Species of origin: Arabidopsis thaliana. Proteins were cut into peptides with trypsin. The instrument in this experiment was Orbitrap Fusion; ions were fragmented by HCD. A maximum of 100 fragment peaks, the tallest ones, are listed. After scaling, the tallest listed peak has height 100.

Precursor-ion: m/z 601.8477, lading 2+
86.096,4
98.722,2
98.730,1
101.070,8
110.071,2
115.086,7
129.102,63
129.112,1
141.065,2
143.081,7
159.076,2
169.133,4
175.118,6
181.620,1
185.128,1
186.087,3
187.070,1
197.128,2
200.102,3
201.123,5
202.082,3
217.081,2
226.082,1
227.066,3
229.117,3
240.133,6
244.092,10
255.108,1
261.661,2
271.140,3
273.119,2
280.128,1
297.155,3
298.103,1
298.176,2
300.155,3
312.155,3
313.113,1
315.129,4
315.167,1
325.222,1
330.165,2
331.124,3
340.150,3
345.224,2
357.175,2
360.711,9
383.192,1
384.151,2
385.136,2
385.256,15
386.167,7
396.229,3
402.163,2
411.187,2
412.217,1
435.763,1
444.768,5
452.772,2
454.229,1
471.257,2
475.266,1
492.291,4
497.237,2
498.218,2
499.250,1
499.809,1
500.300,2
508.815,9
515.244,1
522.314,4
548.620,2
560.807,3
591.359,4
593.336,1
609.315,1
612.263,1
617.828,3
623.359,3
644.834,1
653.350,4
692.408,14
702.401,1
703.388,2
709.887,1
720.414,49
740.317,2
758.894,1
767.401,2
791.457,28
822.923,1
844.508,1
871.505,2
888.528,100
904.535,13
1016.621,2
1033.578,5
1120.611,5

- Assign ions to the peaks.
  y1 +R = 175.118 | y3 +GI = 345.224 | y4 +F = 492.291 | y5 +V = 591.359 | y6 +T = 692.408 | y8 +PV = 888.528 | y8(2+) = 444.768 | y9 +K = 1016.621 | y9(2+) = 508.815 | b2 +GE = 187.070 | b3 +K = 315.167 | b4 +P = 412.217 | y4-NH3 = 475.266 | y8-NH3 = 871.505 | y8-H2O(2+) = 435.763 | y9-H2O(2+) = 499.809 | y9-NH3(2+) = 500.300 | b3-H2O = 297.155 | a2 = 159.076 | precursor-NH3(2+) = 593.336 | int. PVT = 298.176 | int. KPV = 325.222 | L/I immonium = 86.096 | R immonium = 129.112

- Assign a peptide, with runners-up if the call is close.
  GEKPVTVFGIR [almost certain]

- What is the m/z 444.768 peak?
  The ion y8(2+) accounts for m/z 444.768: the last 8 residues (PVTVFGIR), charge 2+.

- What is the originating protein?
  Glyceraldehyde-3-phosphate dehydrogenase GAPC2, cytosolic (GAPC2, Q9FX54), residues 74 to 84; it is shared, with other genes numbering 5.

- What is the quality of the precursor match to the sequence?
  Theoretical m/z 601.8482; mass error -0.9 ppm.

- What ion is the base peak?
  Ion: y8. m/z: 888.528. Corresponds to the last 8 residues (PVTVFGIR), charge 1+.